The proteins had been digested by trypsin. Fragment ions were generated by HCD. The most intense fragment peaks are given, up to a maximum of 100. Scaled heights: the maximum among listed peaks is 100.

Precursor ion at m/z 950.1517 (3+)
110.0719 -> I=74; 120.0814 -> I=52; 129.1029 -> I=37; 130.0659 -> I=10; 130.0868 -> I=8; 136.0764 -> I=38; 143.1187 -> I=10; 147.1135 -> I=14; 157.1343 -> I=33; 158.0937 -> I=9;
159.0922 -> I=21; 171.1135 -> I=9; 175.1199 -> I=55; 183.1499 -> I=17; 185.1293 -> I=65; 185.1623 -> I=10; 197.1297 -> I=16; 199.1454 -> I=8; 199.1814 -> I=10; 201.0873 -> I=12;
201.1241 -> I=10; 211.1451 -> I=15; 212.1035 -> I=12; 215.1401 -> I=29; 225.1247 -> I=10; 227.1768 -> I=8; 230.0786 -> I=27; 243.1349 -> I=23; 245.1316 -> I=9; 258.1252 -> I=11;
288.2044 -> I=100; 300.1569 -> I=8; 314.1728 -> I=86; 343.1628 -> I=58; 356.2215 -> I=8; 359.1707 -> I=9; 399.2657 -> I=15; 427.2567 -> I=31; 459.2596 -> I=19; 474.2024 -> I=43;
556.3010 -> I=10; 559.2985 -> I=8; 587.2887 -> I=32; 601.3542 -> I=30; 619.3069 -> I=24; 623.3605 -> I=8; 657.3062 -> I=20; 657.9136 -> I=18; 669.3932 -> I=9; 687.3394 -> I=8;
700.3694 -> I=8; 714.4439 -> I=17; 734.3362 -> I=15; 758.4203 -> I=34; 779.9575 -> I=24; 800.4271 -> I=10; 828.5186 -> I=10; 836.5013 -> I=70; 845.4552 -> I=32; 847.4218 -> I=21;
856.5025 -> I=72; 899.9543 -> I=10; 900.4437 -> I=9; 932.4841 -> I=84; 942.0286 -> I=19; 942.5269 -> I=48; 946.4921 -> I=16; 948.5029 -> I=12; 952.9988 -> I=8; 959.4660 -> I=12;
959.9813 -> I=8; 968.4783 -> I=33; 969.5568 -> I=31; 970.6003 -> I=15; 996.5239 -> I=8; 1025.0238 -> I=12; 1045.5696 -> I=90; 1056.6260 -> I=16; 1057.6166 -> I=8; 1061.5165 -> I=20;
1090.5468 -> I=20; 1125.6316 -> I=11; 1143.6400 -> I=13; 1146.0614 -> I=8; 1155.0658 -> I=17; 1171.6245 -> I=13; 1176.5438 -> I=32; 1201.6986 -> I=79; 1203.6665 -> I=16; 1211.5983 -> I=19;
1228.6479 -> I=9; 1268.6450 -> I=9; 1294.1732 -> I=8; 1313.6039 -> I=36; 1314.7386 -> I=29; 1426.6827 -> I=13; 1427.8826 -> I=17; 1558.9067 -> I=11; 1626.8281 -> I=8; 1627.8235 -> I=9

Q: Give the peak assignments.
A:
110.0719	immonium H
157.1343	a2
158.0937	y1-NH3
175.1199	y1
185.1293	b2
288.2044	y2
314.1728	b3
356.2215	internal EII
399.2657	a4
427.2567	b4
619.3069	y5
657.3062	y11^2
734.3362	y6
800.4271	b7
847.4218	y7
899.9543	y16^2
946.4921	y8
959.4660	y17-H2O^2
968.4783	y17^2
1025.0238	y18^2
1061.5165	y9
1090.5468	y19^2
1146.0614	y20-H2O^2
1155.0658	y20^2
1176.5438	y10
1211.5983	y21^2
1313.6039	y11
1426.6827	y12

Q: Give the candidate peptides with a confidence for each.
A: LAEIIEMIHTASLIHDDVLDESDIR (prob. 99%)